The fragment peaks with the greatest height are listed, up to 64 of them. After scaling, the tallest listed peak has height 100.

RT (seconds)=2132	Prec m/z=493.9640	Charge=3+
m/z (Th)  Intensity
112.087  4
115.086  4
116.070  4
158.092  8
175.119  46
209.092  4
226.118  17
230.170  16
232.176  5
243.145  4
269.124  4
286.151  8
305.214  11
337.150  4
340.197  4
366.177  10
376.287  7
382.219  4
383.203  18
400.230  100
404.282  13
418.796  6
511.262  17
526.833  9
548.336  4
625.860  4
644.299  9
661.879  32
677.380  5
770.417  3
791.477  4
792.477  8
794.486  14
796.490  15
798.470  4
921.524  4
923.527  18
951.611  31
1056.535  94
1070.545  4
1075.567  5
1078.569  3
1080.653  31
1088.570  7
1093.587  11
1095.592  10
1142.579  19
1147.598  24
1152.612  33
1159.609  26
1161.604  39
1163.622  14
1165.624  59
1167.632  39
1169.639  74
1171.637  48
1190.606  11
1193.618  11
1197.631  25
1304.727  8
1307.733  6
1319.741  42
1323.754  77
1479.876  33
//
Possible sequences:
1. [+304.2071]-VK[+304.2071]DEPQR (0.99)
PTMs: a TMTpro tag on the N-terminus and a TMTpro tag on K2
Theoretical neutral mass: 1478.8702 Da
Precursor error: -0.0 ppm
Explained intensity: 28%
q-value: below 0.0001
Protein's organism: Mus musculus
Residues whose order the peaks leave open: P5-Q6
Marked peaks: 175.119 = y1+; 400.230 = y3+; 644.299 = y5+; 404.282 = b1+; 418.796 = b2++; 951.611 = b3+; 1080.653 = b4+; 158.092 = y1-NH3+; 286.151 = y2-NH3+; 382.219 = y3-H2O+; 383.203 = y3-NH3+; 511.262 = y4-H2O+; 376.287 = a1+; 1479.876 = prec+; 677.380 = int. K[+304.2071]DE; 112.087 = imm. R-NH3; 305.214 = intact tag

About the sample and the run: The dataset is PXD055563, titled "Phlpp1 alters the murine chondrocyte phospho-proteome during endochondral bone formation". The origin of the sample is Mus musculus. Conditions of this sample: material: chondrocytes; extract: total protein (unenriched); fraction: 05. Enzyme used for proteolysis: trypsin. Measured on Orbitrap Fusion Lumos.